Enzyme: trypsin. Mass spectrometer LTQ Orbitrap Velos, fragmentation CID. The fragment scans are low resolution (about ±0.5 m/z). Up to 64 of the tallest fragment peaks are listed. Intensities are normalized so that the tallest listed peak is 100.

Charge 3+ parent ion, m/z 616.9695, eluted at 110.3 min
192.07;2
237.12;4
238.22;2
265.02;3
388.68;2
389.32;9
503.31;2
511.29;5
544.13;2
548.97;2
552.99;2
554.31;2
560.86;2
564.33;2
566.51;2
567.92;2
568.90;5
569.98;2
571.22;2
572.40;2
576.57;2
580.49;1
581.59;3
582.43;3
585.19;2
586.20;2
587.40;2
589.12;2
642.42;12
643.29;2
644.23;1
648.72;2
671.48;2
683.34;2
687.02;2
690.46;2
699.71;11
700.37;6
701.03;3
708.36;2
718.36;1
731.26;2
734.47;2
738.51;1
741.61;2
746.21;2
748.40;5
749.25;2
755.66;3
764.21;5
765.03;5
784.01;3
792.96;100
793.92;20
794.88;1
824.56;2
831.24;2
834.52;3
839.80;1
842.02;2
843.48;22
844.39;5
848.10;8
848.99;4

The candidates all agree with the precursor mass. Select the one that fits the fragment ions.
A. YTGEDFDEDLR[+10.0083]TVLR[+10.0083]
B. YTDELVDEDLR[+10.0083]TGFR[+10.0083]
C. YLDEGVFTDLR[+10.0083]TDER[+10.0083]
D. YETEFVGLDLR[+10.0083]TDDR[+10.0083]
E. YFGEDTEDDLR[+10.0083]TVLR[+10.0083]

Choice A, YTGEDFDEDLR[+10.0083]TVLR[+10.0083].

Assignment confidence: 0.99
Explained peaks: y_6++ (389.32); y_8++ (511.29); y_9++ (568.90); y_10++ (642.42); y_11++ (699.71); y_13++ (792.96); y_14++ (843.48); b_2 (265.02); a_2 (237.12)